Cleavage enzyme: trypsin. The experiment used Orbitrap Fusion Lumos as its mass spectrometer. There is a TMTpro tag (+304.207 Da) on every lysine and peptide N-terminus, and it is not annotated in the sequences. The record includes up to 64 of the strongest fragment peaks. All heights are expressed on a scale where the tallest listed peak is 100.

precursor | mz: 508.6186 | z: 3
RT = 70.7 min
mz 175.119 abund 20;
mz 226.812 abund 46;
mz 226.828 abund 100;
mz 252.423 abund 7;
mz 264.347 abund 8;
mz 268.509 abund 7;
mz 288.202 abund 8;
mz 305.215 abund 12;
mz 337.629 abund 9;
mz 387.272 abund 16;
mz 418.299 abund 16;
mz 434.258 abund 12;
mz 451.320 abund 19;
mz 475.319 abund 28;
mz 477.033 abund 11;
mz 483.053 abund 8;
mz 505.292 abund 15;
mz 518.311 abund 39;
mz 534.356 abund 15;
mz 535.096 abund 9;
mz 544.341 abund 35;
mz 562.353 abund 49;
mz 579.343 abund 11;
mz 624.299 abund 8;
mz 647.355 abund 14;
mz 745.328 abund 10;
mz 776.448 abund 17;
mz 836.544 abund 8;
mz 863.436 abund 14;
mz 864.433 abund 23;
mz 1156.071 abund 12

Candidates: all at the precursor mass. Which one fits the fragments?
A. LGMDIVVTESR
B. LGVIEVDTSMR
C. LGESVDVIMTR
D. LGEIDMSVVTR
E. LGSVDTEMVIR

Candidate E: LGSVDTEMVIR. b and y ions with a match: 3 for A, 3 for B, 3 for C, 3 for D and 10 for E.

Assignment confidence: secure
Identified fragments: 175.119 = y1, 288.202 = y2, 305.215 = intact tag, 387.272 = y3, 418.299 = b1, 475.319 = b2, 518.311 = y4, 534.356 = a3, 544.341 = b3-H2O, 562.353 = b3, 647.355 = y5, 776.448 = b5, 863.436 = y7